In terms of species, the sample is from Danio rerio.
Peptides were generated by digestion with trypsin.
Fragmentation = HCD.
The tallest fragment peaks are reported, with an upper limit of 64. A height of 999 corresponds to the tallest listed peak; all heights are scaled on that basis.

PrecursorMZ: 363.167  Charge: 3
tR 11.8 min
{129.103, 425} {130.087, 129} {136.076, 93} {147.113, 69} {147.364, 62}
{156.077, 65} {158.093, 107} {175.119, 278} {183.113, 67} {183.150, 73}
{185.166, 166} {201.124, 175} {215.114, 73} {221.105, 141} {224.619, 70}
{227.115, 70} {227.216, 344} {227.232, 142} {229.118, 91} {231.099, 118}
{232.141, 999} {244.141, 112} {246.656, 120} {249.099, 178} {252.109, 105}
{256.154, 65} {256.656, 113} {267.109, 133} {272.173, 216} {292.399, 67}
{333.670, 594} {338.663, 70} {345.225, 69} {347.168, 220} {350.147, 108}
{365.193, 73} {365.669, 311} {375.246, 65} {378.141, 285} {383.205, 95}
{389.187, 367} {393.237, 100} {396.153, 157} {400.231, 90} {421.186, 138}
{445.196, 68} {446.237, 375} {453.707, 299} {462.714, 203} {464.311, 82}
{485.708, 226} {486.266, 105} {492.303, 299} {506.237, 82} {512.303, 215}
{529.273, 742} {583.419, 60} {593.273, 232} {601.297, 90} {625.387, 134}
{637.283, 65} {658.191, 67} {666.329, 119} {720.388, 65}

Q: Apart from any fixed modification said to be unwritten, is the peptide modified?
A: Yes; oxidation on M5.

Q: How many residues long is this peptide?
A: The peptide has 9 residues.

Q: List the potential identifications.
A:
#1 VEEHM[+15.9949]VDGR, 99%

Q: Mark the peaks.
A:
m/z 232.14: y2
m/z 529.27: y5-64
m/z 333.67: y6-64^2
m/z 446.24: y4
m/z 365.67: y6^2
m/z 378.14: internal-EEH-18
m/z 175.12: y1
m/z 593.27: y5
m/z 485.71: y8-18^2
m/z 347.17: y3
m/z 201.12: a2
m/z 396.15: internal-EEH
m/z 421.19: y7-18^2
m/z 666.33: y6-64
m/z 158.09: y1-17
m/z 229.12: b2
m/z 215.11: y2-17

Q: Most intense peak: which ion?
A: The signal at m/z 232.141 is annotated y2: the last 2 residues (GR), charge 1+.

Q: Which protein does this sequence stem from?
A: RNA-splicing ligase RtcB homolog (rtcb, Q6NZS4), residues 358 to 366.